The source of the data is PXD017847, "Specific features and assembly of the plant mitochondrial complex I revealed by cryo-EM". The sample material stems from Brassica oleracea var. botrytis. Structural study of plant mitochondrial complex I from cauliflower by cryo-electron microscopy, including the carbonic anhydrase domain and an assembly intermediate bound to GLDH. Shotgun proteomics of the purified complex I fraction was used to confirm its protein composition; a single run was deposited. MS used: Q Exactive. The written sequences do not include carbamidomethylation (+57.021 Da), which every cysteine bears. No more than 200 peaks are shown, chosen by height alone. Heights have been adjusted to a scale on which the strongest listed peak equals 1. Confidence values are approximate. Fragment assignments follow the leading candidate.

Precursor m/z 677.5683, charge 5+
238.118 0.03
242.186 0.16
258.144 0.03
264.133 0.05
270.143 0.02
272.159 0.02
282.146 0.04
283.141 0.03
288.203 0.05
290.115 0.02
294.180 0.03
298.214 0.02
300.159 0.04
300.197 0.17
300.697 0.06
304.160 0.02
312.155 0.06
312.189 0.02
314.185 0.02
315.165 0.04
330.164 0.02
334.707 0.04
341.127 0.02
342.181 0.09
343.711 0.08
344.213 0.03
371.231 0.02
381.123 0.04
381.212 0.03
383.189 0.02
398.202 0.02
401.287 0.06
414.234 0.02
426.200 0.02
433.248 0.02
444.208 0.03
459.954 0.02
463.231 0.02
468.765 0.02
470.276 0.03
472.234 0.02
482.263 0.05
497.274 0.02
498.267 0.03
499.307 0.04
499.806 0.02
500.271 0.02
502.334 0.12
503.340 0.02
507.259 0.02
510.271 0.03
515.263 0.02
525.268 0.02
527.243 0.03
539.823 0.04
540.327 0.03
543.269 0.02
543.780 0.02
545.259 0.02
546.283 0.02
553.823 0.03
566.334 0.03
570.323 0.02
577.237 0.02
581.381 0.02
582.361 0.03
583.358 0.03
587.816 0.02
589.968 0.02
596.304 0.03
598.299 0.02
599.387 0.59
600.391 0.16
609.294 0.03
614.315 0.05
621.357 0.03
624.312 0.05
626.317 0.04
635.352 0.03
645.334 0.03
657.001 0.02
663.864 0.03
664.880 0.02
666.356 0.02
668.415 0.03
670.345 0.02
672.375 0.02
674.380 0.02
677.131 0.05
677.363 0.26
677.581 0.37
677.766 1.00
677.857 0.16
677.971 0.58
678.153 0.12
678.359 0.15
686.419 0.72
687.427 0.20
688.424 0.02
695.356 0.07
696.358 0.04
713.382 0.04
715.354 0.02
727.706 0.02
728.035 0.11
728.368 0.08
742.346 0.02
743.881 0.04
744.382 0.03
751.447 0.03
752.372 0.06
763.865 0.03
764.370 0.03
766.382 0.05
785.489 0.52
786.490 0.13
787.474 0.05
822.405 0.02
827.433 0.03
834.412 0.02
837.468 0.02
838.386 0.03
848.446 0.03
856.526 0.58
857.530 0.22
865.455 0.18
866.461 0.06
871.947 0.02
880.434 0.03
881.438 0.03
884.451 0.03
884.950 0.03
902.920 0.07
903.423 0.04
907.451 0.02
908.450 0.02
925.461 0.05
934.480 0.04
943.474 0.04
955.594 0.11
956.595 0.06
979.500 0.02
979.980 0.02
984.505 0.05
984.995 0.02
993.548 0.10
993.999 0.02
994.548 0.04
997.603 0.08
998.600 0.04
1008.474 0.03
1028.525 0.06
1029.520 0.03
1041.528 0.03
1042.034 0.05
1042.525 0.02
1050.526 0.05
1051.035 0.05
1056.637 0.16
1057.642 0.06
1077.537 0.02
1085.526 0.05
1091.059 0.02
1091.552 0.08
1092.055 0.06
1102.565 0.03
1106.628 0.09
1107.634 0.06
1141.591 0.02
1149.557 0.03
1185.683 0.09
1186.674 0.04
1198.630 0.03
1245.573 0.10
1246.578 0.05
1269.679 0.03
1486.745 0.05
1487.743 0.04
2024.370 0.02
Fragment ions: 242.186 (b(2)) | 258.144 (internal AVS) | 272.159 (internal TVA) | 282.146 (internal PTT-H2O) | 283.141 (internal PAN) | 288.203 (y(2)) | 294.180 (internal PTI-H2O) | 300.159 (internal PTT) | 300.197 (y(5)²⁺) | 300.697 (y(5)²⁺ iso1) | 312.155 (internal VET-H2O) | 312.189 (internal PTI) | 315.165 (internal VTN) | 330.164 (internal VET) | 334.707 (y(6)-H2O²⁺) | 342.181 (internal PPF) | 343.711 (y(6)²⁺) | 344.213 (y(6)²⁺ iso1) | 371.231 (internal TVAV) | 381.123 (internal YGC) | 401.287 (y(3)) | 414.234 (internal VTNV) | 433.248 (b(8)²⁺) | 444.208 (internal TNVE) | 468.765 (b(9)²⁺) | 470.276 (internal KPPF) | 497.274 (b(10)²⁺) | 500.271 (internal PTTVT) | 502.334 (y(4)) | 503.340 (y(4) iso1) | 510.271 (internal PPFPA) | 553.823 (b(11)²⁺) | 566.334 (b(5)-NH3) | 581.381 (y(5)-H2O) | 582.361 (y(5)-NH3) | 583.358 (b(5)) | 598.299 (internal PFPANA) | 599.387 (y(5)) | 600.391 (y(5) iso1) | 614.315 (internal PTTVTN) | 624.312 (internal PPFPAN) | 635.352 (b(12)²⁺) | 663.864 (b(13)²⁺) | 668.415 (y(6)-H2O) | 686.419 (y(6)) | 687.427 (y(6) iso1) | 688.424 (y(6) iso2) | 743.881 (b(14)²⁺) | 744.382 (b(14)²⁺ iso1) | 751.447 (b(7)) | 785.489 (y(7)) | 786.490 (y(7) iso1) | 834.412 (b(16)-NH3²⁺) | 856.526 (y(8)) | 857.530 (y(8) iso1) | 884.451 (b(17)-H2O²⁺) | 884.950 (b(17)-H2O²⁺ iso1) | 934.480 (b(18)-NH3²⁺) | 955.594 (y(9)) | 956.595 (y(9) iso1) | 984.505 (b(19)-H2O²⁺) | 984.995 (b(19)-H2O²⁺ iso1) | 993.548 (b(10)) | 994.548 (b(10) iso1) | 1041.528 (b(20)-H2O²⁺) | 1042.034 (b(20)-NH3²⁺) | 1042.525 (b(20)-NH3²⁺ iso1) | 1050.526 (b(20)²⁺) | 1051.035 (b(20)²⁺ iso1) | 1056.637 (y(10)) | 1057.642 (y(10) iso1) | 1091.059 (b(21)-H2O²⁺) | 1091.552 (b(21)-NH3²⁺) | 1092.055 (b(21)-NH3²⁺ iso1) | 1106.628 (b(11)) | 1107.634 (b(11) iso1) | 1185.683 (y(11)) | 1186.674 (y(11) iso1) | 1269.679 (b(12)) | 1486.745 (b(14)) | 1487.743 (b(14) iso1)
Proposed sequence: LKPPFPANAGLYGCPTTVTNVETVAVSPTILR
Assignment confidence: 99%
Monoisotopic mass: 3382.7959 Da
Precursor error: +2.7 ppm
Cleavages seen: 21 of 31
Neutral mass: 3382.805 Da